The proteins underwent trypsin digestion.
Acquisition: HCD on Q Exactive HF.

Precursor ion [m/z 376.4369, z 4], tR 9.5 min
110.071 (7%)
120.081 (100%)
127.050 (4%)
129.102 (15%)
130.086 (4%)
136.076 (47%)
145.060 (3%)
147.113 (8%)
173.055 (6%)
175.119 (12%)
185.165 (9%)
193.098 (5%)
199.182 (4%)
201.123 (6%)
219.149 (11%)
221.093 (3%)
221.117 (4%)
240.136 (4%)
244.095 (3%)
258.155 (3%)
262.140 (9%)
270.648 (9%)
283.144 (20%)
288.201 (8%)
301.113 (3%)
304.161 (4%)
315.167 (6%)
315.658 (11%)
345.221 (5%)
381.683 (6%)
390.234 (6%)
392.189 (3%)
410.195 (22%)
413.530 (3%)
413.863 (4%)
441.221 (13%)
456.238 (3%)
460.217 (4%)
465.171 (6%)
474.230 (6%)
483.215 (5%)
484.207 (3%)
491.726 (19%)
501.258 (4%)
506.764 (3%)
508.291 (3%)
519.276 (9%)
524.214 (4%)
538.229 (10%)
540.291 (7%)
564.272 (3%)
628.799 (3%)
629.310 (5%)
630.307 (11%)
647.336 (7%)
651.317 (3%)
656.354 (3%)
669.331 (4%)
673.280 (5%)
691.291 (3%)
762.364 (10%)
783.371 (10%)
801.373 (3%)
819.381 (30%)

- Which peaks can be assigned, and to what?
  175.119: y1, 304.161: y2, 441.221: y3, 221.117: y3++, 540.291: y4, 270.648: y4++, 669.331: y5, 783.371: y6, 392.189: y6++, 456.238: y7++, 506.764: y8++, 564.272: y9++, 628.799: y10++, 651.317: y5-H2O, 219.149: a2, 110.071: Imm-H, 120.081: Imm-F

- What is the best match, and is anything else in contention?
  FVEDTKNEVHER
Chance of being right: 99%
Other possibilities: n/a

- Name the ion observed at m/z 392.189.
  The ion observed at m/z 392.189 is y6++. It represents the last 6 residues (NEVHER), charge 2+.

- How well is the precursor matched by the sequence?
  theoretical_mz=376.4363; error=+1.6 ppm.